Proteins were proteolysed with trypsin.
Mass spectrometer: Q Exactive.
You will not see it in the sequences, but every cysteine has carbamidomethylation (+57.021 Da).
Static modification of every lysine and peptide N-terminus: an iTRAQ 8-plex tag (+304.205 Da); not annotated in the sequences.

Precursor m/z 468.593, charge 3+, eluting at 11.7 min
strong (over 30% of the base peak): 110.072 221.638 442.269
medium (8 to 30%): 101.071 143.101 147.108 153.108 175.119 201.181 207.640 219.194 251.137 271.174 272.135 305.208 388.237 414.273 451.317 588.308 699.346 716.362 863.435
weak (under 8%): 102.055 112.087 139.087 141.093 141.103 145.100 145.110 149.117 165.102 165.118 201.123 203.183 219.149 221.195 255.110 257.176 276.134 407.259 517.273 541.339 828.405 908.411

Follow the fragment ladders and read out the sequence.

Neutral precursor mass: 1402.757 Da, from m/z 468.593 at charge 3+.

For the y series, read from the C-terminus and start from water plus a proton (19.018):
y1 175.119: +156.101 = R
y3 388.237: +213.118 = a gap, perhaps G + R, or N + V
y4 517.273: +129.036 = E
y5 588.308: +71.035 = A
y6 716.362: +128.054 = Q
y7 863.435: +147.073 = F
Beyond the last y ion, up to the whole peptide (MH+): 540.33 = a gap, perhaps H + V, after taking off the terminal +304.21

Start at 1.007 (a proton) and follow the b series from the N-terminus:
b1 442.269: +441.262 = H with the terminal +304.21
b2 541.339: +99.070 = V

Result: HVFQAE<gap 213.118>R, incomplete where a mass is shown.

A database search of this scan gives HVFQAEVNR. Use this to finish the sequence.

Gap 213.118 -> VN (213.111)
Total: 1402.762 Da calculated, 1402.757 Da from the precursor.

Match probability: 99%
Ion assignments:
| m/z | ion |
|---|---|
| 175.12 | y_1 |
| 388.24 | y_3 |
| 517.27 | y_4 |
| 588.31 | y_5 |
| 716.36 | y_6 |
| 863.44 | y_7 |
| 442.27 | b_1 |
| 221.64 | b_1²⁺ |
| 541.34 | b_2 |
| 271.17 | b_2²⁺ |
| 272.14 | y_2-NH3 |
| 699.35 | y_6-NH3 |
| 414.27 | a_1 |
| 276.13 | int FQ |
| 101.07 | Q immonium |
| 102.06 | E immonium |
| 110.07 | H immonium |
| 112.09 | R-NH3 immonium |